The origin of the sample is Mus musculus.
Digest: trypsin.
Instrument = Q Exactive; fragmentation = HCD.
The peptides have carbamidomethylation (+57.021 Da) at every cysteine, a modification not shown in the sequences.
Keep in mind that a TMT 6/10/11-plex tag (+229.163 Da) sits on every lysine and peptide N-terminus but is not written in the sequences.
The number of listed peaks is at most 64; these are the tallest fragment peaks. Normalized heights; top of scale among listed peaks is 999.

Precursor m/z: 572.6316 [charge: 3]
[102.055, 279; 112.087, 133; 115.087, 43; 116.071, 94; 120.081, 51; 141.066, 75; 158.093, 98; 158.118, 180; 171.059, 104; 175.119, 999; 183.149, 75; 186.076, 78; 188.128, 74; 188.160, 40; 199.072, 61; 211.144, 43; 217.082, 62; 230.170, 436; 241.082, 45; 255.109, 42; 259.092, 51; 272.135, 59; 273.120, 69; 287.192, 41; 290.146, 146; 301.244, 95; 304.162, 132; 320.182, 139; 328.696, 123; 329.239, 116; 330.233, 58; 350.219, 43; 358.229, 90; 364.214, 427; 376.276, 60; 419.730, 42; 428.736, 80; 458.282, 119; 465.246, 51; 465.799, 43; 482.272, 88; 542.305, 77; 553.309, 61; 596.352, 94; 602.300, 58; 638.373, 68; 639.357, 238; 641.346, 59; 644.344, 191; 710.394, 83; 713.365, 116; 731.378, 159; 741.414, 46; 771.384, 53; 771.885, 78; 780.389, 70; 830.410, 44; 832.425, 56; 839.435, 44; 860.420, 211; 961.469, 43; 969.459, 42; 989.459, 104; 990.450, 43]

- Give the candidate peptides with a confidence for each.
  * VEDASEEAPLRDR (99%)

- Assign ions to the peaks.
  175.119 [y1]; 290.146 [y2]; 328.696 [y5²⁺]; 364.214 [y6²⁺]; 428.736 [y7²⁺]; 329.239 [b1]; 458.282 [b2]; 644.344 [b4]; 731.378 [b5]; 860.420 [b6]; 989.459 [b7]; 771.384 [b12²⁺]; 158.093 [y1-NH3]; 272.135 [y2-H2O]; 273.120 [y2-NH3]; 542.305 [y4-NH3]; 638.373 [y5-H2O]; 639.357 [y5-NH3]; 320.182 [y5-NH3²⁺]; 710.394 [y6-NH3]; 839.435 [y7-NH3]; 419.730 [y7-H2O²⁺]; 713.365 [b5-H2O]; 301.244 [a1]; 832.425 [a6]; 961.469 [a7]; 183.149 [int PL-CO]; 199.072 [int SE-H2O]; 211.144 [int PL]; 217.082 [int SE]; 241.082 [int EE-H2O]; 259.092 [int EE]; 482.272 [int PLRD]; 102.055 [E immonium]; 112.087 [R-NH3 immonium]; 230.170 [intact tag]; 771.885 [b12²⁺ iso1]

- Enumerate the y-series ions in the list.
  y1, y2, y5, y6 and y7.

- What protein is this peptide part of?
  Sarcalumenin (Srl, Q7TQ48), residues 22 to 34.

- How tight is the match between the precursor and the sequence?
  Calculated m/z: 572.6302; error: +2.4 ppm.